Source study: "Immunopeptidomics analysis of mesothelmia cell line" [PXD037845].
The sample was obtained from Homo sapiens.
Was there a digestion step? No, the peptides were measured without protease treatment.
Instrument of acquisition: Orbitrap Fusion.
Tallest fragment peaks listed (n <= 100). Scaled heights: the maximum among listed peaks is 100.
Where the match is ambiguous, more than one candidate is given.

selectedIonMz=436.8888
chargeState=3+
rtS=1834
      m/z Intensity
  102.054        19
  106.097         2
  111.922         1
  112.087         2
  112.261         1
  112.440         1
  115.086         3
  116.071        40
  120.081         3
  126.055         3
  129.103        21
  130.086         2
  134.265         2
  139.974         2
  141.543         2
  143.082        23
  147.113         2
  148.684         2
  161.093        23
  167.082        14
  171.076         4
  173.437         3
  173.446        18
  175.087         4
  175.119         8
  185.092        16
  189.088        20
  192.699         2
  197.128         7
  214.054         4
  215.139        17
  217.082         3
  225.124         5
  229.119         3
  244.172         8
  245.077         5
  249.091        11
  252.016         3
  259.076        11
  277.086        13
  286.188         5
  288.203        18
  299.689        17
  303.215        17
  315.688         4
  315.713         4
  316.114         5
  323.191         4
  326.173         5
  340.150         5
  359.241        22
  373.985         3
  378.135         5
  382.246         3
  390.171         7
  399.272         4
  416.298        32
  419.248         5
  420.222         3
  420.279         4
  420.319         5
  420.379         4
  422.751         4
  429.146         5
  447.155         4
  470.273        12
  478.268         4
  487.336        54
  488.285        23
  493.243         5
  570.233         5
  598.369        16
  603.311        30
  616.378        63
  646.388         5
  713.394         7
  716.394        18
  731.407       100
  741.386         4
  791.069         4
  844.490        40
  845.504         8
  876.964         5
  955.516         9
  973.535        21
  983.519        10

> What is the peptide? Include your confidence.
STM[Oxidation]ELDEALRK
Certainty: secure

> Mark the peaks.
102.054 [imm E] | 112.087 [imm R-17] | 129.103 [y1-18] | 130.086 [y1-17] | 147.113 [y1] | 161.093 [a2] | 171.076 [b2-18] | 189.088 [b2] | 217.082 [int DE-28] | 229.119 [int LD] | 244.172 [y4^2] | 245.077 [int DE] | 249.091 [int TM[Oxidation]] | 259.076 [int M[Oxidation]E-18] | 277.086 [int M[Oxidation]E] | 286.188 [y2-17] | 299.689 [y5-18^2] | 303.215 [y2] | 316.114 [int DEA] | 378.135 [int TM[Oxidation]E] | 390.171 [int M[Oxidation]EL] | 399.272 [y3-17] | 416.298 [y3] | 422.751 [y7^2] | 447.155 [b4-18] | 470.273 [int EALR] | 478.268 [y8-18^2] | 487.336 [y4] | 598.369 [y5-18] | 616.378 [y5] | 713.394 [y6-18] | 731.407 [y6] | 844.490 [y7] | 955.516 [y8-18] | 973.535 [y8]

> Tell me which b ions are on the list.
b2.